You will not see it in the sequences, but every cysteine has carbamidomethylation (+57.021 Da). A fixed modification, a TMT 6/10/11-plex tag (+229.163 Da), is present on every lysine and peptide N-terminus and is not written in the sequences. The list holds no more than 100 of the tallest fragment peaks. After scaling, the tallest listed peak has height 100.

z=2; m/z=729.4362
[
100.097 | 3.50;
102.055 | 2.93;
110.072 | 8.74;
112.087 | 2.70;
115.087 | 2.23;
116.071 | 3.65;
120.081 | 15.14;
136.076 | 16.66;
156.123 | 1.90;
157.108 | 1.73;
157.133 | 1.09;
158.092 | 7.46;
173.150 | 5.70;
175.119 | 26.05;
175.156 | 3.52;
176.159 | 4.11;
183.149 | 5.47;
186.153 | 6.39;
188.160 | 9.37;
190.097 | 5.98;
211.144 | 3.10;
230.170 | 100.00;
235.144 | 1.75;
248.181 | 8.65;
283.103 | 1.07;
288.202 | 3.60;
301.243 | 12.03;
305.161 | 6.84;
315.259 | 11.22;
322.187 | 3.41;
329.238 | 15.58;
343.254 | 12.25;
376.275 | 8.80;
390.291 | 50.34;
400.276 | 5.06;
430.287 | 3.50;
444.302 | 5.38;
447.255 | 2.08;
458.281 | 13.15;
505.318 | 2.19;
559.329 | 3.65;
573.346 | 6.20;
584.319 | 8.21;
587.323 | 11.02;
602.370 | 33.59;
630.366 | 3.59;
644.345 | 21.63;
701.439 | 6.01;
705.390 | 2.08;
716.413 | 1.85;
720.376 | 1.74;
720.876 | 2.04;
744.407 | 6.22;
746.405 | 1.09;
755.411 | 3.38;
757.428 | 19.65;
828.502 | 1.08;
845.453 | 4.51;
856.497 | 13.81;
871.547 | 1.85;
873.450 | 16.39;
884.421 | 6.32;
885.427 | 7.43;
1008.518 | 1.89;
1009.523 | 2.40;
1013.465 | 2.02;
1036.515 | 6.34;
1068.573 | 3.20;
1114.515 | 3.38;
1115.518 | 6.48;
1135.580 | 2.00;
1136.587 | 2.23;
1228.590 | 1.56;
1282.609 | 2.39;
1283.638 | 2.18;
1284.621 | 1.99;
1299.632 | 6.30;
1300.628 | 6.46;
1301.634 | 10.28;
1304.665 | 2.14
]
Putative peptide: no peptide assigned
Observed mass: 1456.858 Da

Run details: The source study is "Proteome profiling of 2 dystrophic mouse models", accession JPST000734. Taxon: Mus musculus. The sample: strain: C57BL/6 background; material: tibialis anterior muscle; health: mixed: healthy and Duchenne muscular dystrophy models; multiplexed genotypes: wild type, mdx, mdx52 (3 mice each); fraction: IEF fraction 56. Proteins were cut into peptides with trypsin. The peptide ions were fragmented by HCD; the mass spectrometer was Q Exactive.